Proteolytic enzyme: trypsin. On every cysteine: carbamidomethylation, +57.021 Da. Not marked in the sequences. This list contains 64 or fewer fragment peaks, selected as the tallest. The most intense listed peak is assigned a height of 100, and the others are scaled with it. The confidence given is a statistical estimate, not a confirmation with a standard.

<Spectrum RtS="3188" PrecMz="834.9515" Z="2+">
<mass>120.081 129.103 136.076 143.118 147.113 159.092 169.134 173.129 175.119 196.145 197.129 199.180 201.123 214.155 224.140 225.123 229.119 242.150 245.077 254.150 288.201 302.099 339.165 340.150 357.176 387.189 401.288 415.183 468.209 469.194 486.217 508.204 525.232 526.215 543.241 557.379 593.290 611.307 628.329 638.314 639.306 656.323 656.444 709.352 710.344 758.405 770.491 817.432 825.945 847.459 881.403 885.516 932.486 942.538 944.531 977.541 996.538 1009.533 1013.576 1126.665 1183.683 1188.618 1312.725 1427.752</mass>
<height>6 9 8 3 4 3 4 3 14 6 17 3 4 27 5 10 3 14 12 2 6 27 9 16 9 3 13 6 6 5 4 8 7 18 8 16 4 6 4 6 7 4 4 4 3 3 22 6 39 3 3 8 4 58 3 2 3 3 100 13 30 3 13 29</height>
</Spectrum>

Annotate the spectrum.
y_1: 175.119
internal LD-CO: 201.123
a_2: 214.155
b_2-H2O: 224.140
b_2-NH3: 225.123
internal LD: 229.119
b_2: 242.150
internal DE: 245.077
y_2: 288.201
internal DEG: 302.099
b_3-H2O: 339.165
b_3-NH3: 340.150
b_3: 357.176
y_3: 401.288
internal LDEG: 415.183
b_4-H2O: 468.209
b_4-NH3: 469.194
b_4: 486.217
b_5-H2O: 525.232
b_5-NH3: 526.215
b_5: 543.241
y_5: 557.379
a_6: 628.329
b_6-H2O: 638.314
b_6-NH3: 639.306
b_6: 656.323
y_6: 656.444
b_7-H2O: 709.352
b_7-NH3: 710.344
y_7: 770.491
precursor-H2O^2: 825.945
b_9-H2O: 881.403
y_8: 885.516
y_9: 942.538
y_10: 1013.576
y_11: 1126.665
y_12: 1183.683
y_13: 1312.725
y_14: 1427.752

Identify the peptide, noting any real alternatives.
QLDEGIAGDNVGVLLR [0.99]

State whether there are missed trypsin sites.
The peptide contains none.

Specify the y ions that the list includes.
y1, y2, y3, y5, y6, y7, y8, y9, y10, y11, y12, y13 and y14.

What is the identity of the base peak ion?
You are looking at y_10 at m/z 1013.576, which corresponds to the last 10 residues (AGDNVGVLLR), charge 1+.